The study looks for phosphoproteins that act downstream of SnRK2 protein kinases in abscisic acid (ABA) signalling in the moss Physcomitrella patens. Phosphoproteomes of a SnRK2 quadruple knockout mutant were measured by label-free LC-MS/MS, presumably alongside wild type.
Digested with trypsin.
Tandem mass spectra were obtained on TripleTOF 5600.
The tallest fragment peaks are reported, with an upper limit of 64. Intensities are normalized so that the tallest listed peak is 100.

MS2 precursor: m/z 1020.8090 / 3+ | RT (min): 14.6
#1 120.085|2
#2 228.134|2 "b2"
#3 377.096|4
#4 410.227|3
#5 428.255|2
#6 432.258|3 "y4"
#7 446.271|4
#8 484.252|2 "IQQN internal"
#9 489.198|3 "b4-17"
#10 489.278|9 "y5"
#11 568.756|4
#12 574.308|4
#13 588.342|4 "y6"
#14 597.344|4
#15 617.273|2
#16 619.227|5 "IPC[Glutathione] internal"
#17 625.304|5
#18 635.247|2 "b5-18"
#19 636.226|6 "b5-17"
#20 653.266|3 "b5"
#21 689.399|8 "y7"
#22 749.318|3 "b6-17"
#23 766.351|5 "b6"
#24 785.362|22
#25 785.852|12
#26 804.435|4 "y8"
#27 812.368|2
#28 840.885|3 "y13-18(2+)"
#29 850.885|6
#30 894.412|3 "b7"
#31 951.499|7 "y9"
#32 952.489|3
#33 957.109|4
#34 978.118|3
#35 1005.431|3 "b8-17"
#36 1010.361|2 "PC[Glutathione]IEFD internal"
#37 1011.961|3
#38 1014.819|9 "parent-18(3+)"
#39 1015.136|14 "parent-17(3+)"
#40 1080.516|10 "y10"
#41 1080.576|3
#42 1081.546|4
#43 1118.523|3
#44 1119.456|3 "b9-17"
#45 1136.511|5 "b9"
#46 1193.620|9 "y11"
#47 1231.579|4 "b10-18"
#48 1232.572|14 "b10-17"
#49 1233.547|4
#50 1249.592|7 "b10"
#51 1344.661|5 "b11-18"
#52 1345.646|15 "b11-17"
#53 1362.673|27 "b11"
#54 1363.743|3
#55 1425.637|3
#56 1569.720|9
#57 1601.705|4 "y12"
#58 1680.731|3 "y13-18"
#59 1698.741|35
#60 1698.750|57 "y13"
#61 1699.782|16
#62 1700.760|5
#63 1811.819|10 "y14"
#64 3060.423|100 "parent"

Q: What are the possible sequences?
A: {"QVDYM[Oxidation]IQQNLIPC[Glutathione]IEFDTVGAVSR": 0.90}

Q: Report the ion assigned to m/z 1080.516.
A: m/z: 1080.516 | Ion: y10 | Description: the last 10 residues (EFDTVGAVSR), charge 1+

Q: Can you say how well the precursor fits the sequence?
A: Expected m/z 1020.8086; deviation +0.4 ppm.

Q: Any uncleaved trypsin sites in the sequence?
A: None present.

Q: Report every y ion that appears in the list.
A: y4, y5, y6, y7, y8, y9, y10, y11, y12, y13 and y14.